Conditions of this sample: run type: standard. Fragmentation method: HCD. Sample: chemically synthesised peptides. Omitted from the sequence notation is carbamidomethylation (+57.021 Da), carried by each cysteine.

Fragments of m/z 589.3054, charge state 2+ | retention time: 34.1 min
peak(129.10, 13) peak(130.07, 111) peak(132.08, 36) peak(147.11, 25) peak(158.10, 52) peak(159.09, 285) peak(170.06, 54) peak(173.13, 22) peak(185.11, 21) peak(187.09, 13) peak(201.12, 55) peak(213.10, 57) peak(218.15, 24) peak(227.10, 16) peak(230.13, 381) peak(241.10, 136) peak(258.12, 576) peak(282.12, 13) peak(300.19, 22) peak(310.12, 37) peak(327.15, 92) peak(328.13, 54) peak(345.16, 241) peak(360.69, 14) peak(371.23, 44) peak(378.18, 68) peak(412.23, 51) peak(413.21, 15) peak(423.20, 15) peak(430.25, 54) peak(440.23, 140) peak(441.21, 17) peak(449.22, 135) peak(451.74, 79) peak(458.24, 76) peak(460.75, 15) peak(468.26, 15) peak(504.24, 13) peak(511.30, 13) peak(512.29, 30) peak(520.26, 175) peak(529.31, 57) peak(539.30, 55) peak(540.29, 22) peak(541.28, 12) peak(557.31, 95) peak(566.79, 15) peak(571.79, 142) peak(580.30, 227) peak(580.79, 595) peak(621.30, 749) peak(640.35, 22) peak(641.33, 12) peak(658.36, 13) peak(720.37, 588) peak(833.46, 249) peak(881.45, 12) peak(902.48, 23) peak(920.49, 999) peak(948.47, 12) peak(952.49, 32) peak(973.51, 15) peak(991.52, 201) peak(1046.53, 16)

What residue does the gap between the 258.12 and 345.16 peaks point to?
A difference of 87.04 is observed; it matches serine (S), residue mass 87.03.

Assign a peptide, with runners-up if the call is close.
{"WASLVTAACAK": "99%"}

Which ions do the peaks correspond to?
y1	147.11
y2	218.15
y3	378.18
y4	449.22
y5	520.26
y6	621.30
y7	720.37
y7^2	360.69
y8	833.46
y9	920.49
y9^2	460.75
y10	991.52
b2	258.12
b3	345.16
b4	458.24
b5	557.31
b6	658.36
y1-H2O	129.10
y2-NH3	201.12
y9-H2O	902.48
y9-H2O^2	451.74
y10-H2O	973.51
b3-H2O	327.15
b4-H2O	440.23
b5-H2O	539.30
b6-H2O	640.35
a2	230.13
a4	430.25
a5	529.31
precursor-H2O^2	580.30
precursor-NH3^2	580.79
internal SLV	300.19
internal ASLV	371.23
immonium W	159.09